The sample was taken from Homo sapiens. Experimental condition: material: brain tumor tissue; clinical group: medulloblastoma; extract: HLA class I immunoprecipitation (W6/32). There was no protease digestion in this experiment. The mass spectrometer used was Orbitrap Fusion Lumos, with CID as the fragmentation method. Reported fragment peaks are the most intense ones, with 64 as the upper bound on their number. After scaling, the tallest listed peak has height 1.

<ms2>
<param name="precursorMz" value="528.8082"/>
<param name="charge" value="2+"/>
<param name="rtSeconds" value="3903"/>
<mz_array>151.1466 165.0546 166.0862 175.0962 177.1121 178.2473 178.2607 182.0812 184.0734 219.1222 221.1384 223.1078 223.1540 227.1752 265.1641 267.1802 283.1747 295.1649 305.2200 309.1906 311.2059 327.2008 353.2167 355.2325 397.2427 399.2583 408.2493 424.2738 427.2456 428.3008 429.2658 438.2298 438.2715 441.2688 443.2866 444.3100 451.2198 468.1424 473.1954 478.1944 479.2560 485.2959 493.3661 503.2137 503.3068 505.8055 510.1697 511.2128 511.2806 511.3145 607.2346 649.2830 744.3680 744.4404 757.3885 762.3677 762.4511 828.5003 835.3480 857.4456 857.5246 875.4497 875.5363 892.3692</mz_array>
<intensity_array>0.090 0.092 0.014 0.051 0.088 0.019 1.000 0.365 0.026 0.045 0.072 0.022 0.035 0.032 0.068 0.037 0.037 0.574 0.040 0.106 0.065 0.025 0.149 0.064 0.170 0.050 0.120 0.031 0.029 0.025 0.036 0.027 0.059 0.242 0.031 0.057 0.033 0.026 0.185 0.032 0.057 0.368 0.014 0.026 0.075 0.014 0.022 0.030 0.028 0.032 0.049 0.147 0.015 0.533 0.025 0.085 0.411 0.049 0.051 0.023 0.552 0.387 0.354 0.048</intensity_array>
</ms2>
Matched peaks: 295.1649 is y2, 857.5246 is b8-H2O, 744.4404 is b7-H2O, 762.4511 is b7, 182.0812 is y1, 875.5363 is b8, 408.2493 is y3, 438.2715 is b8++, 828.5003 is y7, 429.2658 is b8-H2O++
Rank 1: EVAVHLILY
Probability: 80%
Could also be: LHLDLGILY (5%)
Precursor neutral mass: 1055.602 Da
Further peaks fit a co-eluting peptide: DAYQEDLGF (2+), giving 166.0862 is y1, 223.1078 is y2, 451.2198 is y4, 478.1944 is b4, 607.2346 is b5, 835.3480 is b7, 892.3692 is b8